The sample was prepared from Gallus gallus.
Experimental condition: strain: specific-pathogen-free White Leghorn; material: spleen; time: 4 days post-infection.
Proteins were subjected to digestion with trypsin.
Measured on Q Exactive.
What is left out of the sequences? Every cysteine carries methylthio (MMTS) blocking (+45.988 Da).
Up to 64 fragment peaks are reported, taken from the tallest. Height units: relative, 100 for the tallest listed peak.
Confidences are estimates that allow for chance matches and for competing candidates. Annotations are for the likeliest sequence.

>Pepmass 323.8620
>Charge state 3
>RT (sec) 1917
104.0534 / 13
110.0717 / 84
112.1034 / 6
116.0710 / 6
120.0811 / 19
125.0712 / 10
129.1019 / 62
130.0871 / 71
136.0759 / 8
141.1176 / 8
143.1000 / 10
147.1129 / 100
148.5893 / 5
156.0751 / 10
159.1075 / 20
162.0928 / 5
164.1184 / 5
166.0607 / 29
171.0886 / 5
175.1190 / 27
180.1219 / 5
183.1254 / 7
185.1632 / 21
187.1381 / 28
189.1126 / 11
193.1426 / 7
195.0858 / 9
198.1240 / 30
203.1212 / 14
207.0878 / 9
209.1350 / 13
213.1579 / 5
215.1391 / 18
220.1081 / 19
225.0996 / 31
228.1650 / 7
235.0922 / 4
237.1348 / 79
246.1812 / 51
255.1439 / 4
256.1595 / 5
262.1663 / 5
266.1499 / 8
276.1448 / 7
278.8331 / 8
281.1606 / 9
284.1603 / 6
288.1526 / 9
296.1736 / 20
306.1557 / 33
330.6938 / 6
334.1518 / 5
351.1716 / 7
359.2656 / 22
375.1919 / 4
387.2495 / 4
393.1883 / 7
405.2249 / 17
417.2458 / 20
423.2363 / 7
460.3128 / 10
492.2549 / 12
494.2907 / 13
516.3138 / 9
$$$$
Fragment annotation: 147.1129 [y1+ +K], 246.1812 [y2+ +V], 359.2656 [y3+ +L], 460.3128 [y4+ +T], 237.1348 [b2+ +VH], 423.2363 [b4+ +SV], 129.1019 [y1-H2O+], 130.0871 [y1-NH3+], 405.2249 [b4-H2O+], 492.2549 [b5-H2O+], 296.1736 [a3+], 185.1632 [internal LV-CO], 207.0878 [internal HS-H2O], 213.1579 [internal LV], 215.1391 [internal TL], 225.0996 [internal HS], 110.0717 [imm H]
Suggested sequence: VHSVSTLVK
Est. probability: 99%
Close rivals: none
Formula: C43H76N12O13 | Error: -1.3 ppm | Intensity explained: 55% | Bond coverage: 6 of 8 | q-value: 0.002 | Source protein: L-lactate dehydrogenase B chain (LDHB, P00337) | Taxon: Gallus gallus | Measured neutral mass: 968.564 Da | Residues whose order the peaks leave open: V1-H2, S3-V4